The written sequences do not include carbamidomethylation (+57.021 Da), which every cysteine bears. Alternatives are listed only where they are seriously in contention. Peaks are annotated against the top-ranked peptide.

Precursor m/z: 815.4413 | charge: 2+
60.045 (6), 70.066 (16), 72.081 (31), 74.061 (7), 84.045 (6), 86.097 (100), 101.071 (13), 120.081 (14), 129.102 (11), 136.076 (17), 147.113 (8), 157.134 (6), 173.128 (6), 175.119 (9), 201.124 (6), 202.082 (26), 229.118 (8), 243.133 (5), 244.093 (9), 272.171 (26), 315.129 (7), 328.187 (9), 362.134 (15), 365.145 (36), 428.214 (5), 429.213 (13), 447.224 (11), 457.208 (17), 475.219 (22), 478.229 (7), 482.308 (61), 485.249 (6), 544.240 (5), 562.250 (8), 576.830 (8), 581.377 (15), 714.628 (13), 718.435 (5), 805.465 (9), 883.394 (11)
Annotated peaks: 175.12 = y1, 272.17 = y2, 482.31 = y4, 581.38 = y5, 718.44 = y6, 805.47 = y7, 576.83 = y10^2+, 202.08 = b2, 365.15 = b3, 478.23 = b4, 60.05 = a1, 173.13 = LS-28 internal, 201.12 = LS internal, 485.25 = FLSH internal, 70.07 = imm P, 72.08 = imm V, 86.10 = imm L/I, 120.08 = imm F, 136.08 = imm Y
Likeliest peptide: SNYLSFLSHVPIPR
Confidence in the match: high
Modified residues: none
Monoisotopic mass: 1628.8675 Da
Precursor mass error: +0.4 ppm
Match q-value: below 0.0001
From protein: 6-phosphogluconolactonase (CNAG_01216, J9VKE5)
Protein positions: 90-103
Organism: Cryptococcus neoformans
Neutral mass: 1628.868 Da
Stretches of unproven order: S1-N2, S5-L7, P11-I12

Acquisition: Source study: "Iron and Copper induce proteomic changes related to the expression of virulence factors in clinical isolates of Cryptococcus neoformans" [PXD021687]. Organism(s): Cryptococcus neoformans VNI. Recorded for this sample: strain: clinical isolate 2807 (VNI); material: cytoplasmic protein extract of yeast cells; medium: minimal medium. For digestion, trypsin was used. Measurements were performed with Q Exactive HF as the instrument.